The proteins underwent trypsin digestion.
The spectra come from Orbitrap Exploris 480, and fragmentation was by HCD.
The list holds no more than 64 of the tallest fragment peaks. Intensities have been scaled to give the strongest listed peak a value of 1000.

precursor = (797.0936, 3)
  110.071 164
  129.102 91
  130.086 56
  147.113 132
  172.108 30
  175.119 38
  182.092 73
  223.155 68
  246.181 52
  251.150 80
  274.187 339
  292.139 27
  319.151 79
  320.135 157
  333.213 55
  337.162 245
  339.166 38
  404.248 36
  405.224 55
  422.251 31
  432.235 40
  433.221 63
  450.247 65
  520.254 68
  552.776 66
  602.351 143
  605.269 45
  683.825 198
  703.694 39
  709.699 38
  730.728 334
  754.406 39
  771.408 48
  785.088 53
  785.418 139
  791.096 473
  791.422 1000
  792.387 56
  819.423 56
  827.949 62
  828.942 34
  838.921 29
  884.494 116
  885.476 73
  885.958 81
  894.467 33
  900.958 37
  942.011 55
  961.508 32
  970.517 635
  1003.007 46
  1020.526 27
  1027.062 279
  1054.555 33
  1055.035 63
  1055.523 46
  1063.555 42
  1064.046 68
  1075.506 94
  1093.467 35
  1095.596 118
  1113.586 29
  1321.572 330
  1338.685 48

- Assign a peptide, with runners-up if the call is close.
  QAHIGDIITCHIRESIPTASVK
Chance of being right: 99%
Competing matches: none

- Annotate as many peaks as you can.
  H immonium 110.07, y1-H2O 129.10, y1-NH3 130.09, y1 147.11, a2 172.11, b2-H2O 182.09, internal HI-CO 223.16, y2 246.18, internal HI 251.15, b3-H2O 319.15, b3-NH3 320.14, y3 333.21, b3 337.16, y4 404.25, a4 422.25, b4-H2O 432.24, b4-NH3 433.22, b4 450.25, y6 602.35, b6-NH3 605.27, y20+++ 730.73, y21+++ 754.41, y14++ 771.41, precursor-H2O+++ 791.10, precursor-NH3+++ 791.42, y15++ 827.95, y16++ 884.49, b16-NH3++ 885.96, b16++ 894.47, y17++ 942.01, y18-H2O++ 961.51, y18++ 970.52, b19-NH3++ 1020.53, y19++ 1027.06, b20-NH3++ 1064.05, y20++ 1095.60